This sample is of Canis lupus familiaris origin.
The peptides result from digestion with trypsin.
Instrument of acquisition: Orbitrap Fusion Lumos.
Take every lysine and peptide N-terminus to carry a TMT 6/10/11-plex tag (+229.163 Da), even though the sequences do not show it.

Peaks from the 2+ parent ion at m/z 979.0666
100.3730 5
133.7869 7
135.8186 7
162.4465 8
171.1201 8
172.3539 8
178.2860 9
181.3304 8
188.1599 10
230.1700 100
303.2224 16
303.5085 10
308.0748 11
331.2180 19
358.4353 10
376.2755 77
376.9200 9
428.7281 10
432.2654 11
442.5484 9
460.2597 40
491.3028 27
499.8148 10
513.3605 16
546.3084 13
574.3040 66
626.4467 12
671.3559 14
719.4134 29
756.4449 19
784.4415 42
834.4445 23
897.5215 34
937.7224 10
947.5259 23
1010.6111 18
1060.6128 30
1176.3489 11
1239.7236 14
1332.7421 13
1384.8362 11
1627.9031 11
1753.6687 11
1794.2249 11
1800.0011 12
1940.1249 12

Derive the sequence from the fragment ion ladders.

From precursor m/z 979.0666 and charge 2+, the neutral mass comes to 1956.119 Da.

y series, read from the C-terminus, starting from water plus a proton (19.018):
y1 376.2755: +357.2577 = K(+229.16)
y2 491.3028: +115.0273 = D
y4 719.4134: +228.1106 = a gap consistent with D + L/I, or E + V, or M + P
y5 834.4445: +115.0311 = D
y6 947.5259: +113.0814 = L/I
y7 1060.6128: +113.0869 = L/I
How far from the last y ion to MH+? 896.51 = a stretch of undetermined residues

From the N-terminus, the b series, with one proton (1.007) as its origin:
b1 331.2180: +330.2107 = T with the terminal +229.16
b2 460.2597: +129.0417 = E
b3 574.3040: +114.0443 = N
b4 671.3559: +97.0519 = P
b5 784.4415: +113.0856 = L/I
b6 897.5215: +113.0800 = L/I
b7 1010.6111: +113.0896 = L/I

From these steps alone: TENPLLLLD<228.1106>DK. L is written for L/I.

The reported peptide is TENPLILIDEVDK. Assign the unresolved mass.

EV accounts for the 228.1106 gap (calc. 228.111).
Calculated mass 1956.119 Da; observed 1956.119 Da.

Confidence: 0.99
Fragment ions: 230.1700 whole tag | 303.2224 a1 | 331.2180 b1 | 376.2755 y1 | 432.2654 a2 | 460.2597 b2 | 491.3028 y2 | 546.3084 a3 | 574.3040 b3 | 671.3559 b4 | 719.4134 y4 | 756.4449 a5 | 784.4415 b5 | 834.4445 y5 | 897.5215 b6 | 947.5259 y6 | 1010.6111 b7 | 1060.6128 y7